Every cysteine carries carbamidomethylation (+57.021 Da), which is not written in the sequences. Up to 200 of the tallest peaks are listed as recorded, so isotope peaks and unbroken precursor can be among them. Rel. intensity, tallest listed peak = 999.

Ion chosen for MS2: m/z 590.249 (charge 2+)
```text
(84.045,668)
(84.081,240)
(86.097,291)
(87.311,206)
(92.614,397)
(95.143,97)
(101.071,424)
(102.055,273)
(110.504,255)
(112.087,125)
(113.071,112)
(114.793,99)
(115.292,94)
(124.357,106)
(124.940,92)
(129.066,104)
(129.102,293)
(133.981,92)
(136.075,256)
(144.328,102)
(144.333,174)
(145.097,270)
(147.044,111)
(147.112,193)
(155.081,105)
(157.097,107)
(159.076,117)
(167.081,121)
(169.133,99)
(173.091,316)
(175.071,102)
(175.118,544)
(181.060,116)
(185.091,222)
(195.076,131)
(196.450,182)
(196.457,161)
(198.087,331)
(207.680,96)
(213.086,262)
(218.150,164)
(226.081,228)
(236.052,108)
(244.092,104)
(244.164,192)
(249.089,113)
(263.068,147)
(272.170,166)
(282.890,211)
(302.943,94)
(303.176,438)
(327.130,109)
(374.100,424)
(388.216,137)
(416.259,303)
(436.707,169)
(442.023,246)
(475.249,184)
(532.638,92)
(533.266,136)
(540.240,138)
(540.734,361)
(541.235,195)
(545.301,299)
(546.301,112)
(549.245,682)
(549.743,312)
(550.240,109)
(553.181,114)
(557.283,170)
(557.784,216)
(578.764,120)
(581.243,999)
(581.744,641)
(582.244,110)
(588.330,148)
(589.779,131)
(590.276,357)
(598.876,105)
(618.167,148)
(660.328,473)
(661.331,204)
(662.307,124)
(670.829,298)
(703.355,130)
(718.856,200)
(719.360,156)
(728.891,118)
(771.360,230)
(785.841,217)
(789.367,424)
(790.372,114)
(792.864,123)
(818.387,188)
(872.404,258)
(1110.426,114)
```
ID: QDM(+15.99)EDEIQR
Probability correct: 0.99
Modifications: oxidation on M3; Chemical formula: C45H74N14O21S; Matched intensity: 38%; Bonds covered: 7 of 8; Organism: Sparus aurata
What each peak is:
m/z 84.045: immonium E-H2O
m/z 86.097: immonium L/I
m/z 101.071: a1
m/z 102.055: immonium E
m/z 112.087: immonium R-NH3
m/z 175.118: y1
m/z 226.081: b2-H2O
m/z 244.092: b2
m/z 303.176: y2
m/z 327.130: b3-CH4SO
m/z 374.100: b3-NH3
m/z 416.259: y3
m/z 545.301: y4
m/z 546.301: y4 isotope
m/z 581.243: parent-H2O++
m/z 581.744: parent-H2O++ isotope
m/z 582.244: parent-H2O++ 2nd isotope
m/z 618.167: b5-NH3
m/z 660.328: y5
m/z 661.331: y5 isotope
m/z 771.360: y6-H2O
m/z 789.367: y6
m/z 790.372: y6 isotope
m/z 872.404: y7-CH4SO

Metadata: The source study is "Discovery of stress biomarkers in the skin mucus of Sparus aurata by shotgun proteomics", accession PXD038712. The origin of the sample is Sparus aurata. Recorded for this sample: material: skin mucus; treatment: hypoxia. Proteolysis: trypsin. Acquisition was done on Q Exactive.